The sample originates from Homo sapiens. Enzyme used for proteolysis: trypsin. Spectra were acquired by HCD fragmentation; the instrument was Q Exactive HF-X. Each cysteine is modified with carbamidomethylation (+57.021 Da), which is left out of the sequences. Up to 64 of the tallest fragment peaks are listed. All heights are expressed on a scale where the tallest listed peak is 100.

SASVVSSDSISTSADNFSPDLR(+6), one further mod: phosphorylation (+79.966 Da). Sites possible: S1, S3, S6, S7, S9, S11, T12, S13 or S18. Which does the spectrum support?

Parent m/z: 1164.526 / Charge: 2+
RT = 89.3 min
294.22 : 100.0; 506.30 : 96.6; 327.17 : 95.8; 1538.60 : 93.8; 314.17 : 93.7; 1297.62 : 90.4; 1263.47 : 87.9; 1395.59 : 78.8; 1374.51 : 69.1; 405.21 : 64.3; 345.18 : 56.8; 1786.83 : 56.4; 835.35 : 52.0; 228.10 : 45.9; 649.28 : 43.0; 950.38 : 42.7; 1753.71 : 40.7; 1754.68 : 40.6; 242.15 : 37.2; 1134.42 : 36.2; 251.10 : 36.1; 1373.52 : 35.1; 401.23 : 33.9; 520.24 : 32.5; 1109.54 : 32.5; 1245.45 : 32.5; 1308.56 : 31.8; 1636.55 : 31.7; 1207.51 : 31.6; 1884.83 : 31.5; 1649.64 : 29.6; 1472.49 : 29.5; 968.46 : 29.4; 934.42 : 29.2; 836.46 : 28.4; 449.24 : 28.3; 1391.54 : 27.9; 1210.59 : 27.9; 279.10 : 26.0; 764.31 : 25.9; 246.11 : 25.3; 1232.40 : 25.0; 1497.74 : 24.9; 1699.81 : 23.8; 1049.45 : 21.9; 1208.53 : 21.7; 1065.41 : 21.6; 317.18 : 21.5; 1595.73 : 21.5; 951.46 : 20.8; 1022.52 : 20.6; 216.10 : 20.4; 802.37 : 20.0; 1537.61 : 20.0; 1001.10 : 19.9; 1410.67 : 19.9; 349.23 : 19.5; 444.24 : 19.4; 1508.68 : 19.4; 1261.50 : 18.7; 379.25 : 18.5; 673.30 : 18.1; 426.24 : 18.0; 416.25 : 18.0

y5+ at 673.30, y7+ at 934.42 and y8+ at 1049.45 can be matched with the modification on S18, but not with it on S13. The modification must be on S18, not on T12, to fit y7+ at 934.42, y8+ at 1049.45 and y10+ at 1207.51. What is seen for y7+ at 934.42, y10+ at 1207.51 and y11+ at 1308.56 fits S18 and does not fit S11. site: S18 | peptide: SASVVSSDSISTSADNFS(ph)PDLR(+6).

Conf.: near certain, 99%
Marked peaks: 228.10 [b3-H2O+] | 246.11 [b3+] | 294.22 [y2+] | 317.18 [a4+] | 327.17 [b4-H2O+] | 345.18 [b4+] | 416.25 [a5+] | 426.24 [b5-H2O+] | 444.24 [b5+] | 506.30 [y4+] | 673.30 [y5+] | 802.37 [b9-H2O+] | 934.42 [y7+] | 951.46 [y8-H3PO4+] | 1049.45 [y8+] | 1109.54 [y10-H3PO4+] | 1207.51 [y10+] | 1210.59 [y11-H3PO4+] | 1297.62 [y12-H3PO4+] | 1308.56 [y11+] | 1395.59 [y12+] | 1497.74 [y14-H3PO4+] | 1508.68 [b16+] | 1595.73 [y14+] | 1699.81 [y16-H3PO4+] | 1786.83 [y17-H3PO4+] | 1884.83 [y17+]